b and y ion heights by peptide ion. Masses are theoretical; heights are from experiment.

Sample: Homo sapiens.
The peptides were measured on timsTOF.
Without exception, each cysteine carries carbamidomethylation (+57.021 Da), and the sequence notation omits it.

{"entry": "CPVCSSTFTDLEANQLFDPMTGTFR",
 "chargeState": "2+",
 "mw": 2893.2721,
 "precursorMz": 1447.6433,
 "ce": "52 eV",
 "Mz": [517.190,1268.529,1397.571,604.222,924.424,809.397,1071.493],
 "h": [1.000,0.793,0.632,0.563,0.460,0.448,0.391],
 "annotation": ["b(4)+","b(11)+","b(12)+","b(5)+","y(8)+","y(7)+","y(9)+"]}

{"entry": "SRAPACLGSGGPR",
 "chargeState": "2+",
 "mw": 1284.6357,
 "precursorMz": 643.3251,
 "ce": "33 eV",
 "Mz": [272.172,1014.479,1042.510,643.352,643.298,957.457,971.473],
 "h": [1.000,0.483,0.268,0.200,0.166,0.124,0.124],
 "annotation": ["y(2)+","b(11)+","y(11)+","y(7)+","b(6)+","b(10)+","y(10)+"]}

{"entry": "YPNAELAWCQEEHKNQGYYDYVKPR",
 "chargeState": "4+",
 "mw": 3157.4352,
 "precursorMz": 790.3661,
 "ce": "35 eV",
 "Mz": [389.216,272.172,1236.063,470.748,1109.984,765.889,446.203,662.398,963.461,688.330,1107.505,644.820,400.267,1249.029,552.280,575.246,1027.490,777.425,945.446,499.335,1233.536,759.367,940.489,375.166,1103.552,1380.095],
 "h": [1.000,0.965,0.930,0.832,0.790,0.713,0.692,0.629,0.629,0.608,0.602,0.566,0.531,0.518,0.469,0.434,0.420,0.392,0.371,0.350,0.336,0.322,0.308,0.259,0.245,0.238],
 "annotation": ["y(6)++","y(2)+","y(19)++","y(7)++","b(18)++","y(12)++","b(4)+","y(5)+","y(15)++","b(6)+","y(17)++","y(10)++","y(3)+","b(20)++","y(8)++","b(5)+","y(16)++","y(6)+","b(8)+","y(4)+","b(10)+","b(7)+","y(7)+","b(3)+","y(8)+","b(22)++"]}